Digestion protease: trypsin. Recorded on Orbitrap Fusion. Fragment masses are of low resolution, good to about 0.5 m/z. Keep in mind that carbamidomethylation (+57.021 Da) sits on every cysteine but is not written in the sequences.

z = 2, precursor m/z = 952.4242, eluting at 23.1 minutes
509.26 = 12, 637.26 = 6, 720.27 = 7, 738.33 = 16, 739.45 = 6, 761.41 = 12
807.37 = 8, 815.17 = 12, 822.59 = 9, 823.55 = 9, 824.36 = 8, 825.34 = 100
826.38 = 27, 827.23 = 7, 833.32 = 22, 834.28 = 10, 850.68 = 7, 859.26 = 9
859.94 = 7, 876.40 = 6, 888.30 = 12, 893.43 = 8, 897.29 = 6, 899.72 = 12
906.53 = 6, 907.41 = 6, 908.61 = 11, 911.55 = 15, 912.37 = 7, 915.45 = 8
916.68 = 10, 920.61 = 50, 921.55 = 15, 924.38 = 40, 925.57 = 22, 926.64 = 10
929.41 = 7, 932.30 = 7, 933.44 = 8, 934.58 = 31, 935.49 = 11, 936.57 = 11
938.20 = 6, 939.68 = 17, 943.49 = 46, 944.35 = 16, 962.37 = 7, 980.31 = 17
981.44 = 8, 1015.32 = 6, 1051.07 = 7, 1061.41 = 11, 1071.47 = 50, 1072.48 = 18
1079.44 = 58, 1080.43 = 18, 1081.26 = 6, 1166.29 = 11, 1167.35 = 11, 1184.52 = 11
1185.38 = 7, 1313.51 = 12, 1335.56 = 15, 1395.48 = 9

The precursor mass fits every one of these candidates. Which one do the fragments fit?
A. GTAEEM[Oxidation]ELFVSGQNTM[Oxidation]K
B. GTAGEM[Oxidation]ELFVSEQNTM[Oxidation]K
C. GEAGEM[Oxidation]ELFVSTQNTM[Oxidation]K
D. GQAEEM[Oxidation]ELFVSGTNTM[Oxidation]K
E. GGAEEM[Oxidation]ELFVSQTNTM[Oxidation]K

Candidate C.

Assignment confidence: secure
Peak annotations:
509.26,y4
637.26,y5
738.33,y6
825.34,y7
924.38,y8
1071.47,y9
1184.52,y10
1313.51,y11
833.32,b8
980.31,b9
1079.44,b10
1395.48,b13
807.37,y7-H2O
906.53,y8-H2O
907.41,y8-NH3
962.37,b9-H2O
1061.41,b10-H2O
943.49,prec-H2O++
739.45,y6 iso1
826.38,y7 iso1
834.28,b8 iso1
925.57,y8 iso1
981.44,b9 iso1
1072.48,y9 iso1
1080.43,b10 iso1
1185.38,y10 iso1